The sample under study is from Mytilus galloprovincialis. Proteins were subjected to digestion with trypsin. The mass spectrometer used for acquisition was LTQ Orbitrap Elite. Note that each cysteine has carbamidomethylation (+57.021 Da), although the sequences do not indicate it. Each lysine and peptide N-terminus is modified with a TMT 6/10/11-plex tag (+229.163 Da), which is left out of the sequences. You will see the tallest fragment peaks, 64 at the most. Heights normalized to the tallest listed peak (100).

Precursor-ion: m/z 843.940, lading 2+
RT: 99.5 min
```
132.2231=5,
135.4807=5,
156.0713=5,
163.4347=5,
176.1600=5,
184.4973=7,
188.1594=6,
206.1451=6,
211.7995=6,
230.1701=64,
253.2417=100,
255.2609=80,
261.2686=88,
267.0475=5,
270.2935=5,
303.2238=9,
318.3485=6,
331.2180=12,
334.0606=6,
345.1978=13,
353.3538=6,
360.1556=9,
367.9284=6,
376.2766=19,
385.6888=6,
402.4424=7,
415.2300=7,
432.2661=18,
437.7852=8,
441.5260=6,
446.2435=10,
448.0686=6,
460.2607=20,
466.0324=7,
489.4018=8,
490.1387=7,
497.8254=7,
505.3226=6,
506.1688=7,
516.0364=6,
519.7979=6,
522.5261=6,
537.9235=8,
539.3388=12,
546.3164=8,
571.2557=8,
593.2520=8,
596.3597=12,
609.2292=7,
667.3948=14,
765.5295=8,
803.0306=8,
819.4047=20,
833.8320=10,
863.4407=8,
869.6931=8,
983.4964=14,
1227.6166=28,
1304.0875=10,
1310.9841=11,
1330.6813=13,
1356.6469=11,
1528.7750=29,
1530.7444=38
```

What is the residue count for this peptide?
10 residues.

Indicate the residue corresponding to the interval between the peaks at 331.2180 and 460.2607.
Subtraction gives 129.0427, which matches the residue mass of glutamate (E) (129.0426).

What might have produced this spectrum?
1. TEPFDNSQYK (0.99)

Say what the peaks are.
376.2766 -> y1, 539.3388 -> y2, 667.3948 -> y3, 983.4964 -> y6, 1227.6166 -> y8, 1356.6469 -> y9, 331.2180 -> b1, 460.2607 -> b2, 819.4047 -> b5, 303.2238 -> a1, 432.2661 -> a2, 230.1701 -> whole tag

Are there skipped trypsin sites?
No missed cleavages.

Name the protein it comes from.
NADH dehydrogenase [ubiquinone] flavoprotein 3, mitochondrial (MGAL_10B008343, A0A8B6FFH0), residues 53 to 62.